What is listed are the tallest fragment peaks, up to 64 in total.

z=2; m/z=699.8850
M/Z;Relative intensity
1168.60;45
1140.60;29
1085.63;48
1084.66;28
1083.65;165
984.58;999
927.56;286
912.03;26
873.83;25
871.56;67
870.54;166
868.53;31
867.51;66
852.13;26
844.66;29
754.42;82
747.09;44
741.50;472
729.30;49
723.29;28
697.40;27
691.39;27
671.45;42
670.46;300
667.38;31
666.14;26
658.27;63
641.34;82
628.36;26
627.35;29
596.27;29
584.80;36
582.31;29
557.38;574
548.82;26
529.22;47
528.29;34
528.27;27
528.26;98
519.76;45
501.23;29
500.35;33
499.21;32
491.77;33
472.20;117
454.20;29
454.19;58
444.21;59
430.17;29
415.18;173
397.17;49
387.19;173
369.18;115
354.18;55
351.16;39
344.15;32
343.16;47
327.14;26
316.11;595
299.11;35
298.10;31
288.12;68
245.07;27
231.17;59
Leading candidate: ADEVGGEALGRLLV, 0.99
Monoisotopic mass: 1397.7514 Da | Mass error: +2.9 ppm | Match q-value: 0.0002 | Protein: Beta-globin (Hbb-bs, A8DUK4) | Measured neutral mass: 1397.755 Da
Peak assignments: 984.58 -> y(10); 316.11 -> b(3); 557.38 -> y(5); 741.50 -> y(7); 670.46 -> y(6); 927.56 -> y(9); 415.18 -> b(4); 387.19 -> a(4); 870.54 -> y(8); 1083.65 -> y(11); 472.20 -> b(5); 528.26 -> b(11)++; 641.34 -> b(13)++; 288.12 -> a(3); 658.27 -> b(7); 231.17 -> y(2); 454.19 -> b(5)-H2O; 397.17 -> b(4)-H2O; 729.30 -> b(8); 529.22 -> b(6); 343.16 -> internal EVGG; 1168.60 -> b(12); 519.76 -> b(11)-NH3++; 584.80 -> b(12)++; 500.35 -> y(4); 298.10 -> b(3)-H2O; 1140.60 -> a(12)

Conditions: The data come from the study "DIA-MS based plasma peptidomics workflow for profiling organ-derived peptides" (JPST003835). The sample under study is from Mus musculus. Sample details: material: kidney; extract: endogenous peptide extract. Digestion: none; peptides measured without protease treatment. The measurements were made on timsTOF HT.